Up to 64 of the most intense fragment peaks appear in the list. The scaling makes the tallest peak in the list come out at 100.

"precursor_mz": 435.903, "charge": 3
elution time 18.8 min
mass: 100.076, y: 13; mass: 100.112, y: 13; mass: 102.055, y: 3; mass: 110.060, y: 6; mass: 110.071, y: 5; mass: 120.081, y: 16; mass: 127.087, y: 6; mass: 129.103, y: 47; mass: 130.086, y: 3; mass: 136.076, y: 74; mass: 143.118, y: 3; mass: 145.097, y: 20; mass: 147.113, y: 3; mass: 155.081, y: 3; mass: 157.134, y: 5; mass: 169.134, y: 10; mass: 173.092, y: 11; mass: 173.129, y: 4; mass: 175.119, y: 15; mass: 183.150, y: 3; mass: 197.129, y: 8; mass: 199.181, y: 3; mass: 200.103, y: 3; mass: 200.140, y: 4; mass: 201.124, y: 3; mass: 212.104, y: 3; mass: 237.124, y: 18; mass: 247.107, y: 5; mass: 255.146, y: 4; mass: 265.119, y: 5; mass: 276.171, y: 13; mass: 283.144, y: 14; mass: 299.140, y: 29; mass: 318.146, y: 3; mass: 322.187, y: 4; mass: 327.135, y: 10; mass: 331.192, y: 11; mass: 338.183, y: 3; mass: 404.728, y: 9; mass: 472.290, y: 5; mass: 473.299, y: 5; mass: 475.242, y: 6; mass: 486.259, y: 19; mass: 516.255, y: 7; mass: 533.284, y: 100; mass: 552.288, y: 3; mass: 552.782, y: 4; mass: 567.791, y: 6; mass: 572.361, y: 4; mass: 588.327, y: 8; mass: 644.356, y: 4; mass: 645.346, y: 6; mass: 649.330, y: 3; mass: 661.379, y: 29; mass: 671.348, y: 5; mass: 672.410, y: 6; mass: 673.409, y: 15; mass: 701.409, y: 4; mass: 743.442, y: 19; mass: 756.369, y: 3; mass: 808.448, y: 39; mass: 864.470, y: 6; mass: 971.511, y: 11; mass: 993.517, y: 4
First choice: LAQEYILHYR, 0.99
Theoretical neutral mass: 1304.6877 Da
Matched intensity: 19%
Bonds covered: 7 of 9
Source protein: Transcriptional regulator, LuxR family (VC_A0952, Q9KKZ8)
Neutral mass: 1304.687 Da
Matched peaks: y1 (175.119) | y2 (338.183) | y3 (475.242) | y4 (588.327) | y5 (701.409) | y6 (864.470) | y7 (993.517) | y8-H2O(2+) (552.288) | y8-NH3(2+) (552.782) | a2 (157.134) | immonium E (102.055) | immonium H (110.071) | immonium Y (136.076)

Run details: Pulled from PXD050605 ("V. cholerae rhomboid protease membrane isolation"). Species sampled: Vibrio cholerae O1 biovar El Tor str. N16961. Membrane fractions of Vibrio cholerae wild type, a glpG deletion mutant and an rssP insertion mutant were compared by label-free proteomics. The aim was to find proteins that need the rhomboid proteases GlpG or RssP for membrane localization. Conditions of this sample: strain: N16961; material: membrane fraction; fraction: gel band 10. Proteins were subjected to digestion with trypsin. The spectra were recorded on Orbitrap Fusion Lumos.